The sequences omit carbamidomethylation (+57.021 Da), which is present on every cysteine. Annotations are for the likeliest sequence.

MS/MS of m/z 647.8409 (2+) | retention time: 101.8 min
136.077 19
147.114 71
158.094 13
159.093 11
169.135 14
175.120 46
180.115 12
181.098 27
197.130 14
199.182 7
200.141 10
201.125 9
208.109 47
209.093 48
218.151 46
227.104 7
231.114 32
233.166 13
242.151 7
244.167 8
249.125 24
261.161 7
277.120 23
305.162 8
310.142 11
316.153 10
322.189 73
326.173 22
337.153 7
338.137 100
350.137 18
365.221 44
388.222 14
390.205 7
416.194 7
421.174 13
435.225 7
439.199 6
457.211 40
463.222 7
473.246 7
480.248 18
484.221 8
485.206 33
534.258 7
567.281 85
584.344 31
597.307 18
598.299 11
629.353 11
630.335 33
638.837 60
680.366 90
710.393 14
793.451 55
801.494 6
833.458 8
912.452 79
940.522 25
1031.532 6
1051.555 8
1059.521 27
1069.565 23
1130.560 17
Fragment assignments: 147.114 -> y1+ | 200.141 -> y2-H2O+ | 201.125 -> y2-NH3+ | 208.109 -> b2-H2O+ | 209.093 -> b2-NH3+ | 218.151 -> y2+ | 227.104 -> int. PE | 233.166 -> int. FL-CO | 249.125 -> int. EF-CO | 261.161 -> int. FL | 277.120 -> int. EF | 316.153 -> int. ISD | 337.153 -> b3-H2O+ | 338.137 -> b3-NH3+ | 350.137 -> int. SDF | 365.221 -> y3+ | 388.222 -> y7-H2O++ | 390.205 -> int. EFL | 421.174 -> int. SDFA | 463.222 -> y4-NH3+ | 480.248 -> y4+ | 484.221 -> b4-H2O+ | 485.206 -> b4-NH3+ | 567.281 -> y5+ | 597.307 -> b5-H2O+ | 638.837 -> precursor-H2O++ | 680.366 -> y6+ | 710.393 -> b6-H2O+ | 793.451 -> y7+ | 912.452 -> b8-H2O+ | 940.522 -> y8+ | 1051.555 -> y9-H2O+ | 1059.521 -> b9-H2O+ | 1069.565 -> y9+ | 1130.560 -> b10-H2O+
Best match: QPEFLISDFAK, high, 99%
Elemental formula: C61H91N13O18 | Theoretical neutral mass: 1293.6605 Da | Error: +5.2 ppm | Share of listed intensity explained: 68% | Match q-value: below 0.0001 | Observed mass: 1293.667 Da | Order taken from the database: Q1-P2

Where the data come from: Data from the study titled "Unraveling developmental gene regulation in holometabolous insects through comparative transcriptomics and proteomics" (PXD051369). The biological material was derived from Bombyx mori. Sample conditions: material: whole animal; time: egg, freshly laid (white); stage: egg. Proteolysis: trypsin. Instrument: Orbitrap Exploris 480 (fragmentation by HCD).